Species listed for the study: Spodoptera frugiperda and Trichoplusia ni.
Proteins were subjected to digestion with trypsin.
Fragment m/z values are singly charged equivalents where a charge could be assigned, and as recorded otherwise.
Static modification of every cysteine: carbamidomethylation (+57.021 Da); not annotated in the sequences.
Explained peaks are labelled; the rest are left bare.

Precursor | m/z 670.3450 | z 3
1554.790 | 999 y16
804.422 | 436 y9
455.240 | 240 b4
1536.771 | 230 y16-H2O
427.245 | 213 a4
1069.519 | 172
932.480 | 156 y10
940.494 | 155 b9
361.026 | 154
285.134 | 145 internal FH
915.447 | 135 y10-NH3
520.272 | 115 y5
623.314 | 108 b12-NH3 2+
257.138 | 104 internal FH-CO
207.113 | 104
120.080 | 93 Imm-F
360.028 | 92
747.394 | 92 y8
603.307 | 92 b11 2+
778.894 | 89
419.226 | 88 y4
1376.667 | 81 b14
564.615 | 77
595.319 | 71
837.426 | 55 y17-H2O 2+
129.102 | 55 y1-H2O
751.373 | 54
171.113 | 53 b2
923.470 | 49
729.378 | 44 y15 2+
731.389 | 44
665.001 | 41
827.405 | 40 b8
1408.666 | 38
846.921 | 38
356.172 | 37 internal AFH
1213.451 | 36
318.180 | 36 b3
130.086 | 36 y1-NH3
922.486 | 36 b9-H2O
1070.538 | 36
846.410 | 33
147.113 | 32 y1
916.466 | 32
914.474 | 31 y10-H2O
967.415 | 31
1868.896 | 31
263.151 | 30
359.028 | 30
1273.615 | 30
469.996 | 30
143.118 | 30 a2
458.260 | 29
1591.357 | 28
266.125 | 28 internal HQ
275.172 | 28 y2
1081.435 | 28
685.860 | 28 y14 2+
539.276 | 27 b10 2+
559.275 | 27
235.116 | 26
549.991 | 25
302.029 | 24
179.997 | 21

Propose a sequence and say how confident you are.
1. VAFHPSSTLHQGGGLTGSQK, probability 0.99

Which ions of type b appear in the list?
b2, b3, b4, b8, b9, b10, b11 and b14.

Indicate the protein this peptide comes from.
RNA helicase (SFRICE_002475, A0A2H1VJZ5, Spodoptera frugiperda), residues 935 to 954 (other genes whose proteins hold it: 2).

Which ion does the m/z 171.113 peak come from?
The ion observed at m/z 171.113 is b2. It represents the first 2 residues (VA), charge 1+.